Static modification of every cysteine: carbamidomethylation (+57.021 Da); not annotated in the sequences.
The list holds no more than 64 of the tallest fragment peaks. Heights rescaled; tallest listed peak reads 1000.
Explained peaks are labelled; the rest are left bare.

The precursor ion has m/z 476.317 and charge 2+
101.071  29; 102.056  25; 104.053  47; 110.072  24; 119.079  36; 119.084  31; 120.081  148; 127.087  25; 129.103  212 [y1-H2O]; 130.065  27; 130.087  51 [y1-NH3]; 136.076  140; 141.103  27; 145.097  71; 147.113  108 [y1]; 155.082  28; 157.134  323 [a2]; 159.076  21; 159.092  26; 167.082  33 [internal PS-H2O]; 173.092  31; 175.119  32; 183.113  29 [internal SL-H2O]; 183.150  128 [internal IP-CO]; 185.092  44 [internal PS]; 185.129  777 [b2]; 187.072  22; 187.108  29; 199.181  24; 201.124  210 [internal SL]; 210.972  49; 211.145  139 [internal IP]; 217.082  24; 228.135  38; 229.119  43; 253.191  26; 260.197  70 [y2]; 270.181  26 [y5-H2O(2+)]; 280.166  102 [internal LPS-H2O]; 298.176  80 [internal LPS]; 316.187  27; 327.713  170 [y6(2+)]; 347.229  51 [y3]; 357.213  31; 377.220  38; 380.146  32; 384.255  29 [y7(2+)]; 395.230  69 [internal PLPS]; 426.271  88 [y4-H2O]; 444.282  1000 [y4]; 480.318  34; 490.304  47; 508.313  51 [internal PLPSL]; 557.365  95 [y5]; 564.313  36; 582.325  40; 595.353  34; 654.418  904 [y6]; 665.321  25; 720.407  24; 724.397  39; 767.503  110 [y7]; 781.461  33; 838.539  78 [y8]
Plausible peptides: {"IAIPLPSLK": "high"}
Formula: C46H82N10O11
Monoisotopic mass: 950.6165 Da
Explained intensity: 77%
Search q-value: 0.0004
Precursor neutral mass: 950.619 Da

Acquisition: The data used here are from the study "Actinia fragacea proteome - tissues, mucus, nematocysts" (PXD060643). Sample: Actinia fragacea. Sample conditions: extract: SDT buffer protein extract, trypsin digest. Proteolysis was carried out with trypsin. Which instrument and fragmentation? Q Exactive HF and HCD.